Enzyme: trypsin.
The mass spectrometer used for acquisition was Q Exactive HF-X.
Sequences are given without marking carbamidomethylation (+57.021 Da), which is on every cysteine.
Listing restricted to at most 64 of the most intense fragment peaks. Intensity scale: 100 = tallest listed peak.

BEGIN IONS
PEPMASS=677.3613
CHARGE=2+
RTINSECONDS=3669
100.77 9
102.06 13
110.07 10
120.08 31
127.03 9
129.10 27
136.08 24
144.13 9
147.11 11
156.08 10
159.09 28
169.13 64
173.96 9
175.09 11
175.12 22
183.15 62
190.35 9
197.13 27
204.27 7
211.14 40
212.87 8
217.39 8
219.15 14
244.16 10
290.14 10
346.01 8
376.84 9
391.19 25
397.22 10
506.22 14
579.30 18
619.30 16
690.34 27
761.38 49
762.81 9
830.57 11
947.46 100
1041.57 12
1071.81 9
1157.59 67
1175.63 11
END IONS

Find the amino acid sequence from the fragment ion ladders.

The precursor has m/z 677.3613 and charge 2+, which gives a neutral mass of 1352.708 Da.

With water plus a proton (19.018) as the starting point, the y ladder from the C-terminus reads:
y1 175.12: +156.10 = R
y2 290.14: +115.02 = D
y3 391.19: +101.05 = T
y4 506.22: +115.03 = D
y5 619.30: +113.08 = L/I
y6 690.34: +71.04 = A
y7 761.38: +71.04 = A
y8 947.46: +186.08 = W
y10 1157.59: +210.13 = maybe L/I + P; order not shown
Taking the last y ion from MH+ leaves 196.13 = maybe P + V; order not shown

Reading, N- to C-terminus: (196.13 Da)(210.13 Da)WAALDTDR (unresolved stretches are given as masses). Each L may be isoleucine.

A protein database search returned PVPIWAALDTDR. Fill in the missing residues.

196.13: PV, 196.121 by calculation
210.13: PI, 210.137 by calculation
Peptide mass: 1352.709 Da (calculated).

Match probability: 99%
Fragment assignments:
175.12: y1
290.14: y2
391.19: y3
506.22: y4
619.30: y5
690.34: y6
761.38: y7
947.46: y8
1157.59: y10
579.30: y10++
197.13: b2
169.13: a2
183.15: internal PI-CO
211.14: internal PI
397.22: internal PIW
159.09: Imm-W